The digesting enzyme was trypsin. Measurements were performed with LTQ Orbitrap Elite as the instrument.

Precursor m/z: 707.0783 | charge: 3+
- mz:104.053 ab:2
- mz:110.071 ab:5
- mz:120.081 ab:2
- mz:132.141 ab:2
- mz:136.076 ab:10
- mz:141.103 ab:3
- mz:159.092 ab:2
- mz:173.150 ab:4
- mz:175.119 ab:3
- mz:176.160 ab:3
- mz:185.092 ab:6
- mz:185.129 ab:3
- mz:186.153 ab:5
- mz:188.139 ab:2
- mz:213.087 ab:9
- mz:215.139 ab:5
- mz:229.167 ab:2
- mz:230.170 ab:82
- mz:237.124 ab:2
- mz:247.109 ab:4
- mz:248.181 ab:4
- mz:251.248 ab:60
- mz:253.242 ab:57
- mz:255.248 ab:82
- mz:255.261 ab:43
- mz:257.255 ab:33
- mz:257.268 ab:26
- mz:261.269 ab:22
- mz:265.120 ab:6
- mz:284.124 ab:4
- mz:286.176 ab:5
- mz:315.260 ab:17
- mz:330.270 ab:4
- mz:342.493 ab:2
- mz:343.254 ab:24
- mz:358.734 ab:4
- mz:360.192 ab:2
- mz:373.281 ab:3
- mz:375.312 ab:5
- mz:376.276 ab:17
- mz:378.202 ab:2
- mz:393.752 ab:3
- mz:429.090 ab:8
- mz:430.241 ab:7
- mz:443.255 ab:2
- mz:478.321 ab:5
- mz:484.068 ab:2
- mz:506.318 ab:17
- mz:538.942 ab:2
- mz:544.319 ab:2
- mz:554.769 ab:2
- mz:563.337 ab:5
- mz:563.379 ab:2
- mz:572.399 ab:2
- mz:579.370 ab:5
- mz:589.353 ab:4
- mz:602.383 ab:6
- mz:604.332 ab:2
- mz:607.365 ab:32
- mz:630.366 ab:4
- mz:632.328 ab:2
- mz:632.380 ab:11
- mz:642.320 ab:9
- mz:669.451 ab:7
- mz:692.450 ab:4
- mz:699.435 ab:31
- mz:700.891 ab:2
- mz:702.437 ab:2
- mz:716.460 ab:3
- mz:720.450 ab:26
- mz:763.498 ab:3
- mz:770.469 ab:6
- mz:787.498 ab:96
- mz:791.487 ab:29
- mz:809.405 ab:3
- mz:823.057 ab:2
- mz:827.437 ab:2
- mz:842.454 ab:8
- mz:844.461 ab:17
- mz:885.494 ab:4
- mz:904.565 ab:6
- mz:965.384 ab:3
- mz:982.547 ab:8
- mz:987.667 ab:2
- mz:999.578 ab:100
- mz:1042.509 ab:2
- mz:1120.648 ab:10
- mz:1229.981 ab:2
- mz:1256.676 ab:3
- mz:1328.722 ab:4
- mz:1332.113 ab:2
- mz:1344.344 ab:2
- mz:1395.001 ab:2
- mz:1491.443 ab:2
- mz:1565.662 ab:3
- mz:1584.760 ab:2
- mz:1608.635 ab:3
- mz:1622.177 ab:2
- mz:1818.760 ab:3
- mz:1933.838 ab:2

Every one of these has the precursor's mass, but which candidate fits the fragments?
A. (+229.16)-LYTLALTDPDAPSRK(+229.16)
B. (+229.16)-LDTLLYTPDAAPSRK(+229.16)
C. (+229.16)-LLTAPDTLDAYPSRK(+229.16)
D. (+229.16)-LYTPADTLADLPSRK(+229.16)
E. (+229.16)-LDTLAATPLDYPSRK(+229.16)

A. Number of matched b and y ions: 12 for A, 5 for B, 4 for C, 6 for D and 4 for E.

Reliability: secure
Fragment ions: y7 = 999.578; y5 = 787.498; cleaved tag = 230.170; b3 = 607.365; y4-17 = 699.435; b5 = 791.487; b4 = 720.450; b1 = 343.254; a1 = 315.260; y1 = 376.276; b2 = 506.318; imm(Y) = 136.076; b8 = 1120.648; internal DP = 213.087; y7-17 = 982.547; b6 = 904.565; y5-17 = 770.469; y3-17 = 602.383; internal PS = 185.092; internal YT = 265.120; a2 = 478.321; internal TL = 215.139; a3 = 579.370; internal TLA = 286.176; y4(2+) = 358.734; internal YT-18 = 247.109; internal PDA = 284.124; y6-17 = 885.494; a4 = 692.450; b3-18 = 589.353; y4 = 716.460; internal LA = 185.129; internal YTL-18 = 360.192; y6-17(2+) = 443.255; internal YTL = 378.202; b4-18 = 702.437; internal YT-28 = 237.124